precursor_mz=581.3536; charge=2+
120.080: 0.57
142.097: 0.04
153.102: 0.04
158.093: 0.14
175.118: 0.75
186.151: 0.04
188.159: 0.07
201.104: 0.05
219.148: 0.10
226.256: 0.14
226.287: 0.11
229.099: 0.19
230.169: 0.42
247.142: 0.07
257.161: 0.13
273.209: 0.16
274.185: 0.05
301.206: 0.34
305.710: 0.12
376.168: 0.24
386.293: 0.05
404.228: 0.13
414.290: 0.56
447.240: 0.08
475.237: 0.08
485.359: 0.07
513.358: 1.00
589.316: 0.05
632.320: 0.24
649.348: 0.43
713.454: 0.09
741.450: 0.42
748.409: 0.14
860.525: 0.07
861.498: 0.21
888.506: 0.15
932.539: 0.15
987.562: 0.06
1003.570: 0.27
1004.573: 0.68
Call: (tmt)-ALVPMFVR
Probability: 0.99
Close rivals: nothing close
Molecular formula: C52[13C]4H93N12[15N]O11S
Share of listed intensity explained: 76%
Bond coverage: 6 of 7
Neutral mass: 1160.693 Da
Stretches of unproven order: P4-M5
Peak annotations:
120.080: 0.57 F immonium
142.097: 0.04 none
153.102: 0.04 none
158.093: 0.14 y1-NH3+
175.118: 0.75 y1+
186.151: 0.04 none
188.159: 0.07 none
201.104: 0.05 internal PM-CO
219.148: 0.10 internal FV-CO
226.256: 0.14 none
226.287: 0.11 none
229.099: 0.19 internal PM
230.169: 0.42 whole tag
247.142: 0.07 internal FV
257.161: 0.13 y2-NH3+
273.209: 0.16 a1+
274.185: 0.05 y2+
301.206: 0.34 b1+
305.710: 0.12 none
376.168: 0.24 internal PMF
386.293: 0.05 a2+
404.228: 0.13 y3-NH3+
414.290: 0.56 b2+
447.240: 0.08 none
475.237: 0.08 internal VPMF
485.359: 0.07 a3+
513.358: 1.00 b3+
589.316: 0.05 none
632.320: 0.24 y5-NH3+
649.348: 0.43 y5+
713.454: 0.09 a5+
741.450: 0.42 b5+
748.409: 0.14 y6+
860.525: 0.07 none
861.498: 0.21 y7+
888.506: 0.15 none
932.539: 0.15 none
987.562: 0.06 none
1003.570: 0.27 none
1004.573: 0.68 none

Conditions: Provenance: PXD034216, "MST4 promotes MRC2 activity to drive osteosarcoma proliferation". Sample species: Homo sapiens. Recorded for this sample: strain: SaOS-2; material: osteosarcoma cells; tmt mix: MST4 overexpression and empty vector control, three replicates each. Proteins were subjected to digestion with trypsin. Acquisition details: instrument Orbitrap Fusion, fragmentation HCD.